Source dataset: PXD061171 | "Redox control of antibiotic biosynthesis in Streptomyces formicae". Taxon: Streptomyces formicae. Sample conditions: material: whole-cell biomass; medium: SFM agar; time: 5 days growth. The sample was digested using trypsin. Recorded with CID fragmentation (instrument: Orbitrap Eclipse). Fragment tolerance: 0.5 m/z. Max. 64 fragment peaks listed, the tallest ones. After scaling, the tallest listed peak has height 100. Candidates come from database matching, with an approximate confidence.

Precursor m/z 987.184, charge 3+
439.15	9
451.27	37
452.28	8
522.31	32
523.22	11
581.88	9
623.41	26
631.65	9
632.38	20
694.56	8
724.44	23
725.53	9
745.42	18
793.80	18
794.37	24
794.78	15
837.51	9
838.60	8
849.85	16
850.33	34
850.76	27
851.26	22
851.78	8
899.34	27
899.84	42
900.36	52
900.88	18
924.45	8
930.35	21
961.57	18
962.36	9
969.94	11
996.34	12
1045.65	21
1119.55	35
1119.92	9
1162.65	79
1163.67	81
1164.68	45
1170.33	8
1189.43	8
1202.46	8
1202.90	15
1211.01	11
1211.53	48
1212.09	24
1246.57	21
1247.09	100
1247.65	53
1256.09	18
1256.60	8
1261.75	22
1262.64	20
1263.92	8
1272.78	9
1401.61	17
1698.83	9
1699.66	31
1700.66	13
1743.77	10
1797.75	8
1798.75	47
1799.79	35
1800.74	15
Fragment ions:
y1: 451.27
y1 isotope: 452.28
y2: 522.31
y2 isotope: 523.22
y8^2: 581.88
y3: 623.41
y9^2: 631.65
y4: 724.44
y4 isotope: 725.53
b11^2: 793.80
y5: 837.51
b12^2: 850.33
b13^2: 899.84
b5: 924.45
y8: 1162.65
a8: 1256.60
y9: 1261.75
y9 isotope: 1262.64
b12: 1698.83
b13: 1797.75
Putative IDs: {"(+304.21)-TGQWFAC(+57.02)EDEGIVPDLITTAK(+304.21)": 0.90}
Chemical formula: C120[13C]14H209N27[15N]4O41S
Calculated mass: 2958.5294 Da
Neutral mass: 2958.530 Da
Order not shown by the fragments: T1-F5, A6-G11, P14-L16